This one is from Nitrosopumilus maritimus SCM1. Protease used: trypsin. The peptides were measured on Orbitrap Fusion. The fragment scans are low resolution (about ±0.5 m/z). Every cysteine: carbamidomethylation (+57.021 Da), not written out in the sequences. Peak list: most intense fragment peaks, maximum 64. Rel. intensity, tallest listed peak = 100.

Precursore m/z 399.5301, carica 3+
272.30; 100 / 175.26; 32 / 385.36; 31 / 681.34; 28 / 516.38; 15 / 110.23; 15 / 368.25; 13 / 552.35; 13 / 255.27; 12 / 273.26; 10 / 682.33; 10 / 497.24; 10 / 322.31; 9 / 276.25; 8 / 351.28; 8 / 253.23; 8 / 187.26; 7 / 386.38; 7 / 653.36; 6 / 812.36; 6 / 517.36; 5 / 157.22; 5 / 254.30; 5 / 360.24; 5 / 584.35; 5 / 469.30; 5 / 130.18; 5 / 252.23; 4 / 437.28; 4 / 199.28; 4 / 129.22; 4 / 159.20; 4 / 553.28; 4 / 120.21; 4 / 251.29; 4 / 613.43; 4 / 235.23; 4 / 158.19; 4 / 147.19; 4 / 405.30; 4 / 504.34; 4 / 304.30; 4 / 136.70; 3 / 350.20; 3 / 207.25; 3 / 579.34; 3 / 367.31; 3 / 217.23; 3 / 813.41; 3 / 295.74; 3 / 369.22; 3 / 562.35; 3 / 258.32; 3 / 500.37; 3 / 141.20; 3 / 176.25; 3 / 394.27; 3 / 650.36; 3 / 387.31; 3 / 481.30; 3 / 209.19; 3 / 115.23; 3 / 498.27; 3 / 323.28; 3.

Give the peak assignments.
175.26	y1
272.30	y2
385.36	y3
516.38	y4
322.31	b3
437.28	b4
552.35	b5
681.34	b6
812.36	b7
255.27	y2-NH3
367.31	y3-H2O
368.25	y3-NH3
304.30	b3-H2O
110.23	H immonium
369.22	y3-NH3 iso1
386.38	y3 iso1
517.36	y4 iso1
553.28	b5 iso1
682.33	b6 iso1
813.41	b7 iso1

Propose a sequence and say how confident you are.
AIHDDEMLPR (0.99)

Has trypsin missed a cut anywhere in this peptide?
None present.